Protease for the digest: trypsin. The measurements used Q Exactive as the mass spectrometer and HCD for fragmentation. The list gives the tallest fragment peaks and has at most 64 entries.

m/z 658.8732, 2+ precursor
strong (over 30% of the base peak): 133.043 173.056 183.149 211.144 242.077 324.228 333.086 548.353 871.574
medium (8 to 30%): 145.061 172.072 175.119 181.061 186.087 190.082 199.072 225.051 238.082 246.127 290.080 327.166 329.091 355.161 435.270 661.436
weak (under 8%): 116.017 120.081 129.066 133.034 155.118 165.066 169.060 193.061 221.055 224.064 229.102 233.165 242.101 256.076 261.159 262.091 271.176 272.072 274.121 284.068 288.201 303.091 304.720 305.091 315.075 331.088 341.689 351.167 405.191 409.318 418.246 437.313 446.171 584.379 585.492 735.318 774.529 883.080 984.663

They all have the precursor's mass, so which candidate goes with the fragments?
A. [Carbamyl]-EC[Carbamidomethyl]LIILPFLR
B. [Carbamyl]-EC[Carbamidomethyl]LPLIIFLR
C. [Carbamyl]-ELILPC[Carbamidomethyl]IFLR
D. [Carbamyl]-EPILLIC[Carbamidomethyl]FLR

B.

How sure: 0.90
Labelled peaks:
ion	m/z
immonium F	120.081
immonium C(cam)	133.043
a1+	145.061
b1+	173.056
y1+	175.119
y2-NH3+	271.176
y2+	288.201
a2+	305.091
b2-H2O+	315.075
int LPL	324.228
b2+	333.086
y3-NH3+	418.246
y3+	435.270
int LPLI	437.313
b3+	446.171
y4+	548.353
int PLIIF	584.379
y5+	661.436
y6+	774.529
y7+	871.574
y8+	984.663